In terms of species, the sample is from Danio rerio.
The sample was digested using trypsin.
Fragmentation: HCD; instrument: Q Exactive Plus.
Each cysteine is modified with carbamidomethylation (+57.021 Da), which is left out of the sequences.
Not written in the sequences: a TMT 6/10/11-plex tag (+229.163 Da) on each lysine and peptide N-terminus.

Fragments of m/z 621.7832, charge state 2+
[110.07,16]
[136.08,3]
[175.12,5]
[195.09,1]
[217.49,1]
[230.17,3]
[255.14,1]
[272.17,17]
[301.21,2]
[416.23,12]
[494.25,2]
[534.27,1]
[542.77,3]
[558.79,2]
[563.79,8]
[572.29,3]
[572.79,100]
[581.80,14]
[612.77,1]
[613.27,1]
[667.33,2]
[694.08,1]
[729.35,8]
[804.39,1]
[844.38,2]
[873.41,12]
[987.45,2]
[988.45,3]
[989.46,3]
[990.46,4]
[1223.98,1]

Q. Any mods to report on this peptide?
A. Yes, specifically phosphorylation on S7.

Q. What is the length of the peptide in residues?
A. It has 9 residues.

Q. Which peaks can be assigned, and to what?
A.
mz,ion
175.12,y1 +R
272.17,y2 +P
301.21,b1 +A
416.23,b2 +D
667.33,b5 +HGG
804.39,b6 +H
255.14,y2-NH3
729.35,y7-H3PO4
844.38,y8-H3PO4
873.41,b7-H3PO4
572.79,parent-H3PO4^2
612.77,parent-H2O^2
613.27,parent-NH3^2
195.09,int HG
110.07,H immonium
230.17,cleaved tag

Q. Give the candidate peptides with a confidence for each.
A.
1. ADHGGHS[Phospho]PR (confident, 99%)

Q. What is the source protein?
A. Protein SCAF11 isoform X1 (scaf11, A0AC58J8U3), residues 844 to 852.

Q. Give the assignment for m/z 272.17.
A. m/z 272.17 is assigned as y2, that is, the last 2 residues (PR), charge 1+.

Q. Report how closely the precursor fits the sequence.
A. The theoretical value, m/z 621.7825, yields a relative error of +1.1 ppm.

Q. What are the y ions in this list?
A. y1 and y2.